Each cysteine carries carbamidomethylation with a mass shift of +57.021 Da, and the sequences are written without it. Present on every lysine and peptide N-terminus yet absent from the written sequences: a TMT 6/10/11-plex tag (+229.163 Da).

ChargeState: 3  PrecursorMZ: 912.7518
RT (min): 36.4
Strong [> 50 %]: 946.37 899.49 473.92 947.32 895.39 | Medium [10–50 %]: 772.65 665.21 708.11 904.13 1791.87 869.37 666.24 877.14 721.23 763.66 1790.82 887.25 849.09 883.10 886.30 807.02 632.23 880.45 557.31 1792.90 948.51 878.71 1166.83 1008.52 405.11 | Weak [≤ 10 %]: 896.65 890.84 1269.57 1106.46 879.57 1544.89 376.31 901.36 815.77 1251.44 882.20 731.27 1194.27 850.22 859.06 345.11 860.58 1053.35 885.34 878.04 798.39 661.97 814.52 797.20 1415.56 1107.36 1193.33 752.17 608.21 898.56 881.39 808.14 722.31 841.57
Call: SQYLSAEENYESCPPSPYTER (99%)
Mods: only the fixed ones | Precursor mass error: +4.1 ppm | Matched intensity: 53% | Cleavages seen: 11 of 20 | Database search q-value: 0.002 | Organism: Homo sapiens | Order taken from the database: S1-Y3, S5-N9, P17-Y18, T19-R21
Interpreted peaks: {"405.11": "y_3", "665.21": "y_5", "752.17": "y_6", "849.09": "y_7", "946.37": "y_8", "473.92": "y_8^2", "1106.46": "y_9", "1193.33": "y_10", "661.97": "y_11^2", "608.21": "b_3", "721.23": "b_4", "1251.44": "b_9", "708.11": "b_10^2", "772.65": "b_11^2", "815.77": "b_12^2", "1790.82": "b_13", "1166.83": "b_18^2", "807.02": "b_12-H2O^2", "763.66": "b_11-H2O^2 or b_11-NH3^2", "887.25": "b_13-H2O^2 or b_13-NH3^2", "1008.52": "b_7 or y_17^2", "666.24": "y_5 isotope", "722.31": "b_4 isotope", "850.22": "y_7 isotope", "947.32": "y_8 isotope", "1107.36": "y_9 isotope"}

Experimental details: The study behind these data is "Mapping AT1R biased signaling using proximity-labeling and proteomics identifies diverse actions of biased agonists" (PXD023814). This one is from Homo sapiens. Sample conditions: material: cells (streptavidin-enriched proximity-labeled proteins); genotype: doxycycline-inducible AT1R-APEX overexpression; extract: biotin-streptavidin enrichment; method: TMT multiplexed labeling, Orbitrap. The peptides result from digestion with trypsin. Fragmentation mode: CID. The fragment scans are low resolution (about ±0.5 m/z).